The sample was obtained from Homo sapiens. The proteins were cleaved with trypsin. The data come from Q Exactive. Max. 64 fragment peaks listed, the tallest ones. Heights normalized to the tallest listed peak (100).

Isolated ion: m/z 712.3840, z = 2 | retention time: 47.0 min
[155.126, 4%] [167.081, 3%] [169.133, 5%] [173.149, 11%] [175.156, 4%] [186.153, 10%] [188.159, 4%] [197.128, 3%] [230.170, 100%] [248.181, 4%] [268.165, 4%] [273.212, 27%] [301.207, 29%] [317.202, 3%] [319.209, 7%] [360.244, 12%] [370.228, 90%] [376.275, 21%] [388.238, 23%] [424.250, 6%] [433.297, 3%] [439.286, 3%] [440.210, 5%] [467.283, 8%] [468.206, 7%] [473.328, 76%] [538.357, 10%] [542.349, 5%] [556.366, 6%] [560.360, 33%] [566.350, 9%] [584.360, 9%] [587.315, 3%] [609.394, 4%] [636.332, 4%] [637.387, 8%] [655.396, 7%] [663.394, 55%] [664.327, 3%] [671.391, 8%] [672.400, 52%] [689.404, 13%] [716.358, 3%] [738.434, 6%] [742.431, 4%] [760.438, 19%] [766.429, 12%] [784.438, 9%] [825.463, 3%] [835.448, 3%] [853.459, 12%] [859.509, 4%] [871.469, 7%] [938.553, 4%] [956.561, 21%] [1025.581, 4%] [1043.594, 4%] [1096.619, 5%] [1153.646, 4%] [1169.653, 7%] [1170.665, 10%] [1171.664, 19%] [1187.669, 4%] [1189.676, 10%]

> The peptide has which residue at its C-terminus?
K, lysine.

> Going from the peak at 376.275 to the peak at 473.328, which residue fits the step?
The gap is 97.053, which matches proline (P), residue mass 97.053.

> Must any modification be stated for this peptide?
Yes, the following: a TMT 6/10/11-plex tag on the N-terminus, phosphorylation on S2 and a TMT 6/10/11-plex tag on K9.

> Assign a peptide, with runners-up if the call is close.
(+229.16)-AS(+79.97)PVAESPK(+229.16)
Confidence: 0.99

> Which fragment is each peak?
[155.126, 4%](none) [167.081, 3%](none) [169.133, 5%](int(PV-28)) [173.149, 11%](none) [175.156, 4%](none) [186.153, 10%](none) [188.159, 4%](none) [197.128, 3%](int(PV)) [230.170, 100%](whole tag) [248.181, 4%](none) [268.165, 4%](int(PVA)) [273.212, 27%](a1) [301.207, 29%](b1) [317.202, 3%](none) [319.209, 7%](none) [360.244, 12%](none) [370.228, 90%](b2-98) [376.275, 21%](y1) [388.238, 23%](none) [424.250, 6%](none) [433.297, 3%](none) [439.286, 3%](none) [440.210, 5%](a2) [467.283, 8%](b3-98) [468.206, 7%](b2) [473.328, 76%](y2) [538.357, 10%](none) [542.349, 5%](y3-18) [556.366, 6%](none) [560.360, 33%](y3) [566.350, 9%](b4-98) [584.360, 9%](none) [587.315, 3%](none) [609.394, 4%](none) [636.332, 4%](a4) [637.387, 8%](b5-98) [655.396, 7%](none) [663.394, 55%](precursor-98^2) [664.327, 3%](b4) [671.391, 8%](y4-18) [672.400, 52%](none) [689.404, 13%](y4) [716.358, 3%](none) [738.434, 6%](none) [742.431, 4%](y5-18) [760.438, 19%](y5) [766.429, 12%](b6-98) [784.438, 9%](none) [825.463, 3%](none) [835.448, 3%](none) [853.459, 12%](b7-98) [859.509, 4%](y6) [871.469, 7%](none) [938.553, 4%](y7-18) [956.561, 21%](y7) [1025.581, 4%](y8-98) [1043.594, 4%](none) [1096.619, 5%](none) [1153.646, 4%](none) [1169.653, 7%](none) [1170.665, 10%](none) [1171.664, 19%](none) [1187.669, 4%](none) [1189.676, 10%](none)

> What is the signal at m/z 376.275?
Ion: y1. m/z: 376.275. Corresponds to the last residue (K), charge 1+.

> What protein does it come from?
Polyhomeotic-like protein 1 (PHC1, P78364), residues 663 to 671.